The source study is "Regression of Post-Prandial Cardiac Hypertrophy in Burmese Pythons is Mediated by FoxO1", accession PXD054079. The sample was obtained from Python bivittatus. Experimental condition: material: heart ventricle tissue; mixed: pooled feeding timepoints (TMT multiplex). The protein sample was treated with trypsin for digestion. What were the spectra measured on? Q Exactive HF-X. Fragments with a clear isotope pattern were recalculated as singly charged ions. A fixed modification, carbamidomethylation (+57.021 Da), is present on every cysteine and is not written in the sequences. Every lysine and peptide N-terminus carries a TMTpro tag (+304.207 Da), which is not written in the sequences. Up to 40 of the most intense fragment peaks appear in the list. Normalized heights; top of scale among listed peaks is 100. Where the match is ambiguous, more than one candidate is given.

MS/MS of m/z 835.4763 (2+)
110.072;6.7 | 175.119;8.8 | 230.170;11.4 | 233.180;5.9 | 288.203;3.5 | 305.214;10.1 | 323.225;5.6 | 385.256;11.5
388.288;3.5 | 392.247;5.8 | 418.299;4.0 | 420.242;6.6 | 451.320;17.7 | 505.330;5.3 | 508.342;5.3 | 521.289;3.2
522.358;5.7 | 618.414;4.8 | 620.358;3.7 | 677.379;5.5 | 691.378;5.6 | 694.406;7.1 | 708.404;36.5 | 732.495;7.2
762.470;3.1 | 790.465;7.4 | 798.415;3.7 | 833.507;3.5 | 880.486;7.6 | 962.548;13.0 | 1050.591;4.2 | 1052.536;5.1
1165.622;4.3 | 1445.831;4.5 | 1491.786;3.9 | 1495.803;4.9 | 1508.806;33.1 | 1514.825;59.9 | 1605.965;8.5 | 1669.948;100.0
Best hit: DTVGIWGEGK
Match confidence: 99%
Chemical formula: C63[13C]14H122N14[15N]4O22 | Calculated mass: 1668.9332 Da | Precursor mass error: +2.9 ppm | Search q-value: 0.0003 | From protein: Amyloid-beta A4 precursor protein-binding family B member 2 isoform X1 (APBB2, A0A9F2NCM5) | Protein's organism: Python bivittatus | Precursor neutral mass: 1668.938 Da
Peak assignments: {"prec": 1669.948, "y1": 451.320, "cleaved tag": 305.214, "y5": 880.486, "b5": 790.465, "y4": 694.406, "b1": 420.242, "a1": 392.247, "b4": 677.379, "y2": 508.342, "y7": 1050.591, "b3": 620.358, "b2": 521.289, "a5": 762.470}